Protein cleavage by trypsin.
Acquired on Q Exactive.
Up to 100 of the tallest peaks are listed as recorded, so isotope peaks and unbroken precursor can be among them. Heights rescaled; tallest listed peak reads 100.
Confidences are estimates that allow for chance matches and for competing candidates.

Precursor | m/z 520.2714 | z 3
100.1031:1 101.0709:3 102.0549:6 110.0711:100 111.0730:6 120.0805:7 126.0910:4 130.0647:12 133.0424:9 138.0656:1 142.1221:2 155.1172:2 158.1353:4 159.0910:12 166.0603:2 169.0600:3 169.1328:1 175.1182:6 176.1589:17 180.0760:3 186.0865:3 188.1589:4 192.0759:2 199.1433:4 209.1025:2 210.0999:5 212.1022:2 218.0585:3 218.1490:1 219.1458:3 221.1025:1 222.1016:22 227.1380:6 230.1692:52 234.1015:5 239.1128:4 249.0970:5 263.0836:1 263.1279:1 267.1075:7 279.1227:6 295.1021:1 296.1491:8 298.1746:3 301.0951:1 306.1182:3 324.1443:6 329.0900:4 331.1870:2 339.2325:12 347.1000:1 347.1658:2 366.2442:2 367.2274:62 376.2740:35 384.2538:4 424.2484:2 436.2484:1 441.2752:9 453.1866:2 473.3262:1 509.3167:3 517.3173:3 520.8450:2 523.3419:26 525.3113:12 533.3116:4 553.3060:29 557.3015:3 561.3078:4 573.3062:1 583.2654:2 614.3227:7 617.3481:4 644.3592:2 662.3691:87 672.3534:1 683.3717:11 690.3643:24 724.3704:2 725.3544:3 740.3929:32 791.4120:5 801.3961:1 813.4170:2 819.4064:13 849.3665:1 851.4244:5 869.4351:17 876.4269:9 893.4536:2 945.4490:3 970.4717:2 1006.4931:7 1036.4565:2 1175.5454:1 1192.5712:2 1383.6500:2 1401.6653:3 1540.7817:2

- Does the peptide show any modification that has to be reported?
  Yes, the peptide carries a TMT 6/10/11-plex tag on the N-terminus, carbamidomethylation on C6 and a TMT 6/10/11-plex tag on K8.

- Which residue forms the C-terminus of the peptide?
  K = lysine.

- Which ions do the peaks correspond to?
  - 110.07: imm(H)
- 662.37: a3+
- 367.23: b1+
- 230.17: intact tag
- 376.27: y1+
- 740.39: y4+
- 553.31: b2+
- 523.34: y2+
- 690.36: b3+
- 869.44: y5+
- 819.41: b4+
- 339.23: a1+
- 159.09: imm(W)
- 525.31: a2+
- 683.37: y3+
- 133.04: imm(C(cam))
- 876.43: b5+
- 296.15: int. WH-CO
- 1006.49: y6+
- 120.08: imm(F)
- 267.11: int. HE
- 324.14: int. WH
- 111.07: imm(H) isotope
- 102.05: imm(E)
- 791.41: a4+
- 851.42: y5-H2O+
- 249.10: int. HE-H2O
- 239.11: int. HE-CO
- 329.09: int. EGC(+57.02)-H2O
- 218.06: int. GC(+57.02)
- 1036.46: b6+
- 583.27: b7-H2O++
- 453.19: int. WHE
- 1192.57: y7+
- 1175.55: y7-NH3+
- 347.10: int. EGC(+57.02)
- 672.35: b3-H2O+
- 801.40: b4-H2O+

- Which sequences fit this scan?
  (+229.16)-HWHEGC(+57.02)FK(+229.16) (prob. 0.99)